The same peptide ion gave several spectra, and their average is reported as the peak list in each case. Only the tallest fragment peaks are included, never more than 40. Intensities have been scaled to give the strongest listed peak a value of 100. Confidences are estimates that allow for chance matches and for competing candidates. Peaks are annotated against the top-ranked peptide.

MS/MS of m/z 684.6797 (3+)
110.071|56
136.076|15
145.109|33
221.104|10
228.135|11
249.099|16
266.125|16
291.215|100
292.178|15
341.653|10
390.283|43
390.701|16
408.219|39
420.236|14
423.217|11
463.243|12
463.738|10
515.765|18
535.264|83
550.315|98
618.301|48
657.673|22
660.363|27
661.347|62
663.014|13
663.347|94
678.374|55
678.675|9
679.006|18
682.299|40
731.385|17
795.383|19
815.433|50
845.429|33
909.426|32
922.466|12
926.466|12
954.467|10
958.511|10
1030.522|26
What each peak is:
291.215	y1
390.283	y2
550.315	y3
678.374	y4
815.433	y5
408.219	y5^2+
1030.522	y7
515.765	y7^2+
292.178	b1
420.236	b2
535.264	b3
682.299	b4
795.383	b5
909.426	b6
660.363	y4-H2O
661.347	y4-NH3
926.466	y6-NH3
463.738	y6-NH3^2+
618.301	b4-CH4SO
731.385	b5-CH4SO
845.429	b6-CH4SO
958.511	b7-CH4SO
663.347	precursor-CH4SO^3+
678.675	precursor-H2O^3+
679.006	precursor-NH3^3+
228.135	LN internal
266.125	QH internal
110.071	imm. H
145.109	cleaved tag
Potential peptides:
1. [iTRAQ4plex]-FQDM[Oxidation]LNISQHQC[Carbamidomethyl]VK[iTRAQ4plex]	near certain, 99%
Modified residues: an iTRAQ 4-plex tag on the N-terminus, oxidation on M4, carbamidomethylation on C12 and an iTRAQ 4-plex tag on K14; Formula: C82[13C]6H142N24[15N]2O26S2; Matched intensity: 88%; Bond coverage: 12 of 13; Stretches of unproven order: S8-Q9

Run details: The sample analysed here came from Plasmodium falciparum. Method used for fragmentation: HCD.